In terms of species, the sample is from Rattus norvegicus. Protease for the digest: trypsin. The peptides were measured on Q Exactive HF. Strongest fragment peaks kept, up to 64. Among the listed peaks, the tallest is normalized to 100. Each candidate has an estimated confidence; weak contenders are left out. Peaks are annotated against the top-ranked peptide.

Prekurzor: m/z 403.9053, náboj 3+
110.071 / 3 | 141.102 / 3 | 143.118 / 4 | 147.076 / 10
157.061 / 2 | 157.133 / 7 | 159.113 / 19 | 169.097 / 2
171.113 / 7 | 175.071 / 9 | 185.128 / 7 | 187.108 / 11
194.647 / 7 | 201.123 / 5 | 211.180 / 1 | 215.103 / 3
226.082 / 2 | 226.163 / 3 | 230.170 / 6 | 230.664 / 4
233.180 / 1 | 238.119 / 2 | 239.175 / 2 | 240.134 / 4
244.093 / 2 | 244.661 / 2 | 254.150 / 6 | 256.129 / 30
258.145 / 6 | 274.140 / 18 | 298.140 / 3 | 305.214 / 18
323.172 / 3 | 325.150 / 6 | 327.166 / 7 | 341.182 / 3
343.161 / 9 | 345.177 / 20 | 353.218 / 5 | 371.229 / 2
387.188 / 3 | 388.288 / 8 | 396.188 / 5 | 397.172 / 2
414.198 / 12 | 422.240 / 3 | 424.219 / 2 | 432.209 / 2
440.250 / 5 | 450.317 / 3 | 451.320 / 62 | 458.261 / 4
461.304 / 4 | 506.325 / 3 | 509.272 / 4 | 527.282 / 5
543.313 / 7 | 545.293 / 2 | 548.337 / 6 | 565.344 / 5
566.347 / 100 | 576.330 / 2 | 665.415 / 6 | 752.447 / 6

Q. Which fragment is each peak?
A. 451.320 = y1, 226.163 = y1^2, 566.347 = y2, 665.415 = y3, 752.447 = y4, 175.071 = b2, 274.140 = b3, 345.177 = b4, 458.261 = b5, 545.293 = b6, 548.337 = y2-H2O, 157.061 = b2-H2O, 256.129 = b3-H2O, 327.166 = b4-H2O, 440.250 = b5-H2O, 527.282 = b6-H2O, 147.076 = a2, 143.118 = int VA-CO, 157.133 = int AL-CO, 159.113 = int SV-CO, 169.097 = int SV-H2O, 171.113 = int VA, 185.128 = int AL, 187.108 = int SV, 201.123 = int LS, 215.103 = int VD, 240.134 = int SVA-H2O, 258.145 = int SVA, 371.229 = int SVAL, 305.214 = cleaved tag

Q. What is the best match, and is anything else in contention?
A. SSVALSVDK[TMTpro] (very strong, 99%)